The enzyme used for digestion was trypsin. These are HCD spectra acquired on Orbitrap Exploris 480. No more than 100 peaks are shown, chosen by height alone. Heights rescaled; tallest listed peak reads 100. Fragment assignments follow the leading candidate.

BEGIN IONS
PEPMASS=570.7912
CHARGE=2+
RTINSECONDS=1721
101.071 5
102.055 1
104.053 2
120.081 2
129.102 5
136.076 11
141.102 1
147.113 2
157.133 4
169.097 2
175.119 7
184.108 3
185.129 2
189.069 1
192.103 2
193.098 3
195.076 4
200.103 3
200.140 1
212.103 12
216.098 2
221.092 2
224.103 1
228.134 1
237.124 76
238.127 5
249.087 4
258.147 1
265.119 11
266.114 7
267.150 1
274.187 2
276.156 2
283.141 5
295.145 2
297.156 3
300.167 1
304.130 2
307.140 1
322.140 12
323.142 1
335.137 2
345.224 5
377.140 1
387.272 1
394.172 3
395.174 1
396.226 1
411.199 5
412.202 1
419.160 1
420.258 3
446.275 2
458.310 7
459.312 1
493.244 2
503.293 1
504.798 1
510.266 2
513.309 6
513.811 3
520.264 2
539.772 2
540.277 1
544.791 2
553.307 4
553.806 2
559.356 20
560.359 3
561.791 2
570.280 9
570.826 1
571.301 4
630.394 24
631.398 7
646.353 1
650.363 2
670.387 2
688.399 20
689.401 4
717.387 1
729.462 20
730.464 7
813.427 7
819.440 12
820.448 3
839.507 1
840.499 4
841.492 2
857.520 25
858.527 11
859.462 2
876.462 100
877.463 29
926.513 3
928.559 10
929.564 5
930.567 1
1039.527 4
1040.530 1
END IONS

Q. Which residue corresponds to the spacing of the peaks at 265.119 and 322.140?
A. The two peaks differ by 57.021; this matches glycine (G), residue mass 57.021.

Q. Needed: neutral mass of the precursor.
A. M = (m/z − 1.00728) × 2 = 1139.568 Da.

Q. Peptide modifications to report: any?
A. No modification to report.

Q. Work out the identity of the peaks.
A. y(8) (876.462); a(2) (237.124); y(8) 13C (877.463); y(6) (688.399); y(5) (559.356); y(7) (819.440); b(3) (322.140); Y immonium (136.076); b(2) (265.119); y(1) (175.119); y(4) (458.310); a(2) 13C (238.127); y(3) (345.224); y(6) 13C (689.401); y(9) (1039.527); y(5) 13C (560.359); y(7) 13C (820.448); int. YG-CO (193.098); int. YG (221.092); M immonium (104.053); y(6)-H2O (670.387); b(3)-H2O (304.130); y(9) 2+ (520.264); b(3) 13C (323.142); int. GM (189.069); y(9) 13C (1040.530); y(4) 13C (459.312); int. GMET (419.160); E immonium (102.055)

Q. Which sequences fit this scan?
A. TYGMETIGLR (prob. 0.99)

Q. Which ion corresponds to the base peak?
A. That's y(8) at m/z 876.462, in other words the last 8 residues (GMETIGLR), charge 1+.

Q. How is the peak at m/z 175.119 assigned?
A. You are looking at y(1) at m/z 175.119, which corresponds to the last residue (R), charge 1+.

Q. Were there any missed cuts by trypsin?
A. There are none.

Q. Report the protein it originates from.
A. UDP-glucose 4-epimerase (Celly_2640, F0R9W2, Cellulophaga lytica), residues 172 to 181.